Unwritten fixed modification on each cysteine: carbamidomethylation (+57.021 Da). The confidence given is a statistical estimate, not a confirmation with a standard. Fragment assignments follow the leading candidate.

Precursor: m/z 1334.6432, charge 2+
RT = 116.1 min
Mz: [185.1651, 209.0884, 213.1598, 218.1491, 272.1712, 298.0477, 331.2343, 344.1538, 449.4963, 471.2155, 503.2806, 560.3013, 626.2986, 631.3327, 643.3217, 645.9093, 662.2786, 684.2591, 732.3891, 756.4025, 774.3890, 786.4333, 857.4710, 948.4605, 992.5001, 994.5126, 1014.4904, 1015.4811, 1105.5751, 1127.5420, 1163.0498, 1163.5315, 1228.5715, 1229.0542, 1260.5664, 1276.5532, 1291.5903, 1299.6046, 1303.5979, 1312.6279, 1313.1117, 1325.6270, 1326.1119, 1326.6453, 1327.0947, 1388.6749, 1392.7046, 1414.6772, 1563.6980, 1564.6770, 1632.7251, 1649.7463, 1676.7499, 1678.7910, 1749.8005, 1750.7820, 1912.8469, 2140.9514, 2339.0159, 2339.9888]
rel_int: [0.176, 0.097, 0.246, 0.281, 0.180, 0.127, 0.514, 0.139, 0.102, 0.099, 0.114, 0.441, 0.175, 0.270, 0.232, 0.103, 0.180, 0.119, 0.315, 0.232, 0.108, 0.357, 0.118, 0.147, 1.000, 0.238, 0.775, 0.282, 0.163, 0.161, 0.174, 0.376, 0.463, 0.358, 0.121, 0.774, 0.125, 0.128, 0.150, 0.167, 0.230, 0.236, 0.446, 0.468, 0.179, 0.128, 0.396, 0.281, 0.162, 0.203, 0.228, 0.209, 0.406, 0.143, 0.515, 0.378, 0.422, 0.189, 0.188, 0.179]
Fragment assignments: 218.1491 (y2) | 331.2343 (y3) | 503.2806 (y5) | 560.3013 (y6) | 631.3327 (y7) | 732.3891 (y8) | 992.5001 (y10) | 1105.5751 (y11) | 1392.7046 (y13) | 1749.8005 (y16) | 1912.8469 (y17) | 1163.0498 (y21(2+)) | 1228.5715 (y22(2+)) | 213.1598 (b2) | 643.3217 (b6) | 756.4025 (b7) | 1276.5532 (b11) | 1563.6980 (b13) | 1676.7499 (b14) | 626.2986 (b6-17) | 185.1651 (a2) | 1325.6270 (prec-18(2+)) | 1326.1119 (prec-17(2+))
Suggested sequence: IVMGQNLYGYDWTLPYTAGGDLAK, carrying a sodium ion in place of a proton (+21.982 Da) at an undetermined site [strong]
Protein's organism: Bacillus atrophaeus

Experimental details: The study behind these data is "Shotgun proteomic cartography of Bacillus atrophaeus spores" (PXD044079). The sample material stems from Bacillus atrophaeus ATCC 9372. Shotgun proteomics was used to catalogue the proteome of Bacillus atrophaeus spores, a biological indicator used to test decontamination procedures. Four spore protein samples were analysed. The sample: strain: ATCC 9372; material: spores; extract: SDS-PAGE single band, trypsin digest. The proteins had been digested by trypsin. The peptides were measured on Q Exactive HF.